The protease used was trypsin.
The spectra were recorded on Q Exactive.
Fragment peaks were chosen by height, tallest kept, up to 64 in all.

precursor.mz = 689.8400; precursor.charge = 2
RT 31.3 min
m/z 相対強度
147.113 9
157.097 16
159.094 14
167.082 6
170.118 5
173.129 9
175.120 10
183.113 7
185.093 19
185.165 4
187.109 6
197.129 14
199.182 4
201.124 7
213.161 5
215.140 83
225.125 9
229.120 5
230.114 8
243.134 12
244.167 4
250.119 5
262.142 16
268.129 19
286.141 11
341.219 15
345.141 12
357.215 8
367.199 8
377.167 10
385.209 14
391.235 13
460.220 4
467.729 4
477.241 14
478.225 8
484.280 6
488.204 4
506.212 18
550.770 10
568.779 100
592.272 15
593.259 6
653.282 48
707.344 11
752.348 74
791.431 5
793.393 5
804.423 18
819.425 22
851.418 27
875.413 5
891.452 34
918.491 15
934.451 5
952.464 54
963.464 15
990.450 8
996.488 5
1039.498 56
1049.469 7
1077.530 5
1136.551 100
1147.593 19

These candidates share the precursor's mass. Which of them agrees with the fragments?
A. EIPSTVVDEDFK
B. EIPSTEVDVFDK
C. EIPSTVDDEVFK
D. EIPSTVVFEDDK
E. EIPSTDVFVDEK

The answer is D.

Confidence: confident, 99%
Marked peaks:
y1	147.11
internal-PS-CO	157.10
internal-PS-H2O	167.08
internal-TV-CO	173.13
internal-TV-H2O	183.11
internal-PS	185.09
internal-TV	201.12
a2	215.14
b2-H2O	225.13
b2	243.13
y2	262.14
internal-PST-H2O	268.13
internal-PST	286.14
y3	377.17
internal-PSTV	385.21
y8-H2O^2+	467.73
internal-PSTVV	484.28
y4-H2O	488.20
y4	506.21
y10^2+	568.78
y5	653.28
y6	752.35
y7	851.42
y8-H2O	934.45
y8	952.46
y9	1039.50
y10	1136.55